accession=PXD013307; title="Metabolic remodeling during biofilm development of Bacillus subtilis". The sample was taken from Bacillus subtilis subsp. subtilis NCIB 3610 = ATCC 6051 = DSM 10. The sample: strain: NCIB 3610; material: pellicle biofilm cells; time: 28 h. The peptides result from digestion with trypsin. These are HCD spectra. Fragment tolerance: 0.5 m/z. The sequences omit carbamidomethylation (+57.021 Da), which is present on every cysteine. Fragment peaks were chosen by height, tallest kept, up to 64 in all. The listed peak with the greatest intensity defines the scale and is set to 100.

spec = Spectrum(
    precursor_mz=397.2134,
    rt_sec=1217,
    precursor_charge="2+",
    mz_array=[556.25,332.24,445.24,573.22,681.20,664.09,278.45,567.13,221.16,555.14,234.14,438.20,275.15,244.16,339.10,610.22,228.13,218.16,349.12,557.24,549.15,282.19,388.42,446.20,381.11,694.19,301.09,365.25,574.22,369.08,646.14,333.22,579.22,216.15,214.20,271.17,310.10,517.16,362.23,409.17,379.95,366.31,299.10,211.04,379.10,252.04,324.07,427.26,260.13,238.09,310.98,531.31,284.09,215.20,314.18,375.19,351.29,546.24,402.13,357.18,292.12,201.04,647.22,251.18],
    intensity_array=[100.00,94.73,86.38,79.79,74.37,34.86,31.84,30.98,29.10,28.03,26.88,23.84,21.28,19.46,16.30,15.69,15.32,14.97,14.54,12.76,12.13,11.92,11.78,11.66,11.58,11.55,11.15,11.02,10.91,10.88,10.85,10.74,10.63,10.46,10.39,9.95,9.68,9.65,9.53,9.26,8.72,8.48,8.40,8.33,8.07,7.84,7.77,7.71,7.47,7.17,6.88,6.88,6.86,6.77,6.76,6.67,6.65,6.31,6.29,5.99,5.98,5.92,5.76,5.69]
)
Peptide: GYQIGGAK
How sure: firm
Mods: none; Precursor mass error: -1.0 ppm; Intensity explained: 44%; Bonds covered: 5 of 7; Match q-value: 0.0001; Taxon: Bacillus subtilis; Measured neutral mass: 792.412 Da
Labelled peaks: {"y2-17": 201.04, "y2": 218.16, "b2": 221.16, "y3": 275.15, "y4-18": 314.18, "y4": 332.24, "b3": 349.12, "precursor-18^2": 388.42, "y5-18": 427.26, "y5": 445.24, "y5+i": 446.20, "y6-17": 556.25, "y6-17+i": 557.24, "y6": 573.22, "y6+i": 574.22}